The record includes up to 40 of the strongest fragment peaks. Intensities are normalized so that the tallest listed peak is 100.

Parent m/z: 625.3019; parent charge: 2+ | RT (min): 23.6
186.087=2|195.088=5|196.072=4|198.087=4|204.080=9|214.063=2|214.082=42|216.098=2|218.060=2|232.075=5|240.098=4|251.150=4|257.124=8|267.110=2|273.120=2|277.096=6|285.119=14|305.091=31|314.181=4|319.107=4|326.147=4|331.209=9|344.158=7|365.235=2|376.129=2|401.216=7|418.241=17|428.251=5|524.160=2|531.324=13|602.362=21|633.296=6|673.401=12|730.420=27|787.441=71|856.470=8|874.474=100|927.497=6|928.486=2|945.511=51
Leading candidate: SGC[+57.0215]ASGGAALSGVR [secure, 99%]
Monoisotopic mass: 1248.5881 Da; Precursor mass error: +0.9 ppm; Share of listed intensity explained: 81%; Bonds covered: 9 of 13; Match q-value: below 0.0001; From protein: BRCT domain-containing protein (LMXM_17_0410, E9AR10); Residues: 472-485; Protein's organism: Leishmania mexicana; Measured neutral mass: 1248.589 Da; Order not fixed by the main ion series: S1-C3, G12-R14
Ion assignments:
186.087=2 int. GGA|195.088=5 unknown|196.072=4 unknown|198.087=4 int. ASG-H2O|204.080=9 int. C[+57.0215]A-CO|214.063=2 unknown|214.082=42 unknown|216.098=2 int. ASG|218.060=2 int. GC[+57.0215]|232.075=5 int. C[+57.0215]A|240.098=4 unknown|251.150=4 unknown|257.124=8 int. GGAA|267.110=2 unknown|273.120=2 int. ASGG|277.096=6 a3|285.119=14 unknown|305.091=31 b3|314.181=4 y3-NH3|319.107=4 int. C[+57.0215]AS|326.147=4 unknown|331.209=9 y3|344.158=7 unknown|365.235=2 unknown|376.129=2 b4|401.216=7 y4-NH3|418.241=17 y4|428.251=5 unknown|524.160=2 unknown|531.324=13 y5|602.362=21 y6|633.296=6 unknown|673.401=12 y7|730.420=27 y8|787.441=71 y9|856.470=8 y10-H2O|874.474=100 y10|927.497=6 y11-H2O|928.486=2 y11-NH3|945.511=51 y11

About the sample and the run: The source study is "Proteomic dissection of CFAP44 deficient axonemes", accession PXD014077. This one is from Leishmania mexicana MHOM/GT/2001/U1103. Conditions of this sample: strain: MHOM/GT/2001/U1103 Cas9 T7; material: flagellar skeletons (axonemes) of promastigotes; genotype: parental (Cas9 T7); extract: detergent- and salt-insoluble flagellar skeleton fraction. Protease for the digest: trypsin. Fragmentation was carried out by HCD, with Q Exactive as the instrument.